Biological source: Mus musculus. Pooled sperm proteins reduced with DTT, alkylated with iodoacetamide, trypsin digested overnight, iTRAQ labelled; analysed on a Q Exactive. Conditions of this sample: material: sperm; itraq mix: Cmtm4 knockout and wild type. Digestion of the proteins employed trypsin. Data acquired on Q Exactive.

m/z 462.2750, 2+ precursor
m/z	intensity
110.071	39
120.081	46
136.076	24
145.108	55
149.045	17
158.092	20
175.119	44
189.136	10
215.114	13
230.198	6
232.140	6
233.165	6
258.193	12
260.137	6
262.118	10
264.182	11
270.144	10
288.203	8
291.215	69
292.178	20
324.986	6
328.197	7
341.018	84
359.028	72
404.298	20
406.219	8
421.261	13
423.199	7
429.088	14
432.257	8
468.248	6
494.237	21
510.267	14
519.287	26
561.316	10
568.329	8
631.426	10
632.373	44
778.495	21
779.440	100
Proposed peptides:
1. (itraq4)-FLSSLGR 0.99
Molecular formula: C39[13C]3H70N11[15N]O11; Mass error: -0.4 ppm; Intensity explained: 33%; Bonds covered: 5 of 6; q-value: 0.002; Source protein: Phospholipid-transporting ATPase ABCA1 (Abca1, P41233); Protein's organism: Mus musculus; Measured neutral mass: 922.535 Da
Assignments:
* 120.08 = immonium F
* 145.11 = tag ion
* 158.09 = y1-NH3+
* 175.12 = y1+
* 215.11 = y2-NH3+
* 232.14 = y2+
* 264.18 = a1+
* 292.18 = b1+
* 328.20 = y3-NH3+
* 432.26 = y4+
* 519.29 = y5+
* 561.32 = b4-H2O+
* 632.37 = y6+